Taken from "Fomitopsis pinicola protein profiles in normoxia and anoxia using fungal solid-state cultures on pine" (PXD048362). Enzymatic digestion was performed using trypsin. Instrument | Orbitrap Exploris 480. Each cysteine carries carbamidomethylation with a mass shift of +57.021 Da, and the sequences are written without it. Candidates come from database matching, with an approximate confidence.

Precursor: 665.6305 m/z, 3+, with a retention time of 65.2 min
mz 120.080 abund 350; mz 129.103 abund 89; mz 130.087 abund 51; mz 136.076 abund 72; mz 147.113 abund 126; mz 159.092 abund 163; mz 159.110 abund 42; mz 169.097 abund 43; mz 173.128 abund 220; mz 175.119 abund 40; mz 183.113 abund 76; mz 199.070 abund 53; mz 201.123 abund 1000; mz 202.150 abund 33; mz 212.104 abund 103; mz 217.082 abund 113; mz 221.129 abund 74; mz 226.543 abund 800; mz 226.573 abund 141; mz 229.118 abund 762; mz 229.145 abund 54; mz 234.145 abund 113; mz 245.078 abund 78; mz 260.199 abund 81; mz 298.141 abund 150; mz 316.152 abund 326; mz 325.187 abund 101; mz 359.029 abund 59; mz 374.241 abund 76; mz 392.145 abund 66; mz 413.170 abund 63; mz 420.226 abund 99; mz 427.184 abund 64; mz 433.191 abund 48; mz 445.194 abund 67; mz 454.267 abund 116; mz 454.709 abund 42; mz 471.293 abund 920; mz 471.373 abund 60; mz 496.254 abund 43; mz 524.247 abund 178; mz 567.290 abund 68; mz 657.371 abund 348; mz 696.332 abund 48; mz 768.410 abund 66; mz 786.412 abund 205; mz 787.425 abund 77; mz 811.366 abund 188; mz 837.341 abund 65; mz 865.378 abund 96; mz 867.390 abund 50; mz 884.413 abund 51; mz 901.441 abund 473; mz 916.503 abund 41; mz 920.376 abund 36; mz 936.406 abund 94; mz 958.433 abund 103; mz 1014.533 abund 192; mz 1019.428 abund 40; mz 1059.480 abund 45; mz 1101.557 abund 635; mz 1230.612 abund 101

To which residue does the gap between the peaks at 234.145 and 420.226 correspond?
Observed difference: 186.081. Matching residue: tryptophan (W). Residue mass: 186.079.

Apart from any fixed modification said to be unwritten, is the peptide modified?
No reportable modification.

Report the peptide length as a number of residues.
It contains 17 residues.

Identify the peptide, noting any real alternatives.
VSEHAPEDATFDEFWSK [high, 99%]

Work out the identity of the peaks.
120.080 = imm(F); 316.152 = b3; 811.366 = y6; 524.247 = b5; 159.092 = imm(W); 298.141 = b3-18; 147.113 = y1; 234.145 = y2; 958.433 = y7; 420.226 = y3; 865.378 = b8; 936.406 = b9; 129.103 = y1-18; 567.290 = y4; 392.145 = internal-FDE; 413.170 = internal-APED; 130.087 = y1-17; 433.191 = b8(2+); 696.332 = y5; 1059.480 = y8; 169.097 = b2-18; 496.254 = a5; 159.110 = a2
Probably mixed in: VESLDEWPNLK/2 at m/z 665.34, with 229.118 = b2; 260.199 = y2; 374.241 = y3; 471.293 = y4; 657.371 = y5; 786.412 = y6; 901.441 = y7; 1014.533 = y8; 1101.557 = y9; 1230.612 = y10